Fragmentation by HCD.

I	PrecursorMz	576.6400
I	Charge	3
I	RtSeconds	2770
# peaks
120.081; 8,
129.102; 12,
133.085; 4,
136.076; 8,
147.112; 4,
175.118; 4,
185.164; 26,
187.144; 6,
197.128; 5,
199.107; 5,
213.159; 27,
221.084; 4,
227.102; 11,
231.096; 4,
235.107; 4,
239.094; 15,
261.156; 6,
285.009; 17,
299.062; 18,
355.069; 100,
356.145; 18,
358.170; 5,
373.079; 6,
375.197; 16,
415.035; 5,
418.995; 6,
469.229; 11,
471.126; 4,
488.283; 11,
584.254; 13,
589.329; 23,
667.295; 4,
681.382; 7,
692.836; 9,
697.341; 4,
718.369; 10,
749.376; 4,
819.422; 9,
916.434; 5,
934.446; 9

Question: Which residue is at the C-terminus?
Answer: Residue: lysine (K).

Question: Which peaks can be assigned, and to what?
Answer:
m/z 213.159: b2+
m/z 185.164: a2+
m/z 589.329: y5+
m/z 356.145: internal PEE
m/z 375.197: y3+
m/z 584.254: internal PEELD
m/z 129.102: y1-H2O+
m/z 469.229: internal LPEE
m/z 488.283: y4+
m/z 718.369: y6+
m/z 692.836: y12-H2O++
m/z 934.446: y8+
m/z 819.422: y7+
m/z 681.382: b6+
m/z 261.156: y2+
m/z 916.434: y8-H2O+
m/z 358.170: y3-NH3+
m/z 749.376: y13-H2O++
m/z 147.112: y1+

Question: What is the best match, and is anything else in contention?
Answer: LVLPEELDTETINNK (0.99)

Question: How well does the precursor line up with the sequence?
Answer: m/z calculated: 576.6402. Resulting error: -0.4 ppm.

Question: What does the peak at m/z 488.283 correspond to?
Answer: That's y4+ at m/z 488.283, in other words the last 4 residues (INNK), charge 1+.